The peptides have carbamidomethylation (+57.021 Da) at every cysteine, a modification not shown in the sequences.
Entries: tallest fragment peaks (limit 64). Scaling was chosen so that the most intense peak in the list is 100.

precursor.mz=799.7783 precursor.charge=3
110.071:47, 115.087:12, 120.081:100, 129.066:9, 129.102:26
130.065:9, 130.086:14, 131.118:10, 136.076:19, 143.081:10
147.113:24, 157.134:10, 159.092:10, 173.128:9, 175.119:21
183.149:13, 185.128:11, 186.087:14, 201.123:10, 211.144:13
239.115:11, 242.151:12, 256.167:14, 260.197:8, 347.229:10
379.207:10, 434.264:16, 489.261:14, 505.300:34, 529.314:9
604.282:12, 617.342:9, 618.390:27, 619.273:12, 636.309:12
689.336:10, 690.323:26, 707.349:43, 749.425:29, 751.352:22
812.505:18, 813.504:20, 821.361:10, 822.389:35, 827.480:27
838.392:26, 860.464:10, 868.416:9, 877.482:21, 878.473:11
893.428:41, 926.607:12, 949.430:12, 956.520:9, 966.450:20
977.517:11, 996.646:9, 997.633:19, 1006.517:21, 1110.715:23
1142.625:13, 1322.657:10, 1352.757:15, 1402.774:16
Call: LQGGLTQLSFPLSVEPILGHYK (fairly high)
Mods: none | Molecular formula: C112H177N27O31 | Matched intensity: 27% | Stretches of unproven order: L1-Q2, G3-F10, L12-V14, P16-I17, L18-Y21
What each peak is:
110.071:47 imm H, 115.087:12 ?, 120.081:100 imm F, 129.066:9 ?, 129.102:26 y1-H2O
130.065:9 ?, 130.086:14 y1-NH3, 131.118:10 ?, 136.076:19 imm Y, 143.081:10 ?
147.113:24 y1, 157.134:10 ?, 159.092:10 ?, 173.128:9 ?, 175.119:21 ?
183.149:13 ?, 185.128:11 ?, 186.087:14 ?, 201.123:10 ?, 211.144:13 ?
239.115:11 ?, 242.151:12 b2, 256.167:14 ?, 260.197:8 ?, 347.229:10 ?
379.207:10 ?, 434.264:16 ?, 489.261:14 ?, 505.300:34 ?, 529.314:9 ?
604.282:12 ?, 617.342:9 y5, 618.390:27 ?, 619.273:12 ?, 636.309:12 ?
689.336:10 ?, 690.323:26 ?, 707.349:43 ?, 749.425:29 ?, 751.352:22 ?
812.505:18 ?, 813.504:20 ?, 821.361:10 ?, 822.389:35 ?, 827.480:27 y7
838.392:26 ?, 860.464:10 ?, 868.416:9 ?, 877.482:21 ?, 878.473:11 ?
893.428:41 ?, 926.607:12 ?, 949.430:12 ?, 956.520:9 y8, 966.450:20 ?
977.517:11 ?, 996.646:9 ?, 997.633:19 ?, 1006.517:21 ?, 1110.715:23 ?
1142.625:13 b11, 1322.657:10 ?, 1352.757:15 y12, 1402.774:16 ?

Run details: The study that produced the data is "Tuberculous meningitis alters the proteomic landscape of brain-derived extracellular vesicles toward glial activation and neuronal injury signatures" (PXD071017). Species: Oryctolagus cuniculus. Experimental condition: material: brain-derived extracellular vesicles. The peptides result from digestion with trypsin. The measurements were made on Orbitrap Exploris 240.